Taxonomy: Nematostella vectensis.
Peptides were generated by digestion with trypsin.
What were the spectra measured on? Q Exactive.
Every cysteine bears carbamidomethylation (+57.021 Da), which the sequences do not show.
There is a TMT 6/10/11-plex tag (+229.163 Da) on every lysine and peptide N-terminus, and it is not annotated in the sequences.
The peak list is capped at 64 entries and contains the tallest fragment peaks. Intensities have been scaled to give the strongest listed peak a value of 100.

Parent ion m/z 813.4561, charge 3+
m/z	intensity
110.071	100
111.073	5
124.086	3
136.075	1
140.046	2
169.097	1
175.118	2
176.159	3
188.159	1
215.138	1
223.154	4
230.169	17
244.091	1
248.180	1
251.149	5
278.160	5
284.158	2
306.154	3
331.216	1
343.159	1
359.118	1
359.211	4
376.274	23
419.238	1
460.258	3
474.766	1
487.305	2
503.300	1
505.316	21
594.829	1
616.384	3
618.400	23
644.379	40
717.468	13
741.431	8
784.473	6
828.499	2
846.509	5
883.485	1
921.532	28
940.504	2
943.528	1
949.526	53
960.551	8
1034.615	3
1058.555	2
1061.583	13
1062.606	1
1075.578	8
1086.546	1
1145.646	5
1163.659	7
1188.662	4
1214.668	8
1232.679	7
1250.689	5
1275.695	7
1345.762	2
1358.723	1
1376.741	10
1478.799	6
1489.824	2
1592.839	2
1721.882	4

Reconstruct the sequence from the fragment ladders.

The precursor sits at m/z 813.4561 with charge 3+, so the neutral mass is 2437.346 Da.

y ladder as read from the C-terminus, with water plus a proton (19.018) as the base:
y1 376.274: +357.256 = K(+229.16)
y2 505.316: +129.042 = E
y3 618.400: +113.084 = L/I
y4 717.468: +99.068 = V
y5 846.509: +129.041 = E
y6 960.551: +114.042 = N
y7 1075.578: +115.027 = D
y8 1188.662: +113.084 = L/I
y9 1275.695: +87.033 = S
y10 1376.741: +101.046 = T
y11 1489.824: +113.083 = L/I
MH+ minus the last y ion: 948.53 = an open gap

The b ions, taken from the N-terminus, build up from a proton (1.007):
b1 359.211: +358.204 = E with the terminal +229.16
b2 460.258: +101.047 = T
b4 644.379: +184.121 = a gap consistent with A + L/I
b5 741.431: +97.052 = P
b7 949.526: +208.095 = a gap consistent with A + H
b8 1062.606: +113.080 = L/I
b9 1163.659: +101.053 = T
b10 1250.689: +87.030 = S
b12 1478.799: +228.110 = a gap consistent with D + L/I, or E + V, or M + P
b13 1592.839: +114.040 = N
b14 1721.882: +129.043 = E

These singly charged ions give only part of the sequence: ET{184.121}P{208.095}LTSLDNEVLEK. L stands for leucine or isoleucine, which have the same mass.

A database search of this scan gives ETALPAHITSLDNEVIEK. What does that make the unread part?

AL weighs 184.121, for the gap of 184.121.
AH weighs 208.096, for the gap of 208.095.
Total: 2437.347 Da calculated, 2437.346 Da from the precursor.

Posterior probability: 99%
Assignments:
376.274	y1
505.316	y2
618.400	y3
717.468	y4
846.509	y5
960.551	y6
1075.578	y7
1188.662	y8
594.829	y8^2
1275.695	y9
1376.741	y10
1489.824	y11
359.211	b1
460.258	b2
644.379	b4
741.431	b5
949.526	b7
1062.606	b8
1163.659	b9
1250.689	b10
1478.799	b12
1592.839	b13
1721.882	b14
487.305	y2-H2O
828.499	y5-H2O
943.528	y6-NH3
1058.555	y7-NH3
1358.723	y10-H2O
1145.646	b9-H2O
1232.679	b10-H2O
1345.762	b11-H2O
331.216	a1
503.300	a3
616.384	a4
921.532	a7
1034.615	a8
169.097	internal PA
215.138	internal IT
223.154	internal HI-CO
244.091	internal NE
251.149	internal HI
306.154	internal PAH
343.159	internal LDN
359.118	internal DNE
419.238	internal LPAH
110.071	H immonium
230.169	intact tag
111.073	H immonium isotope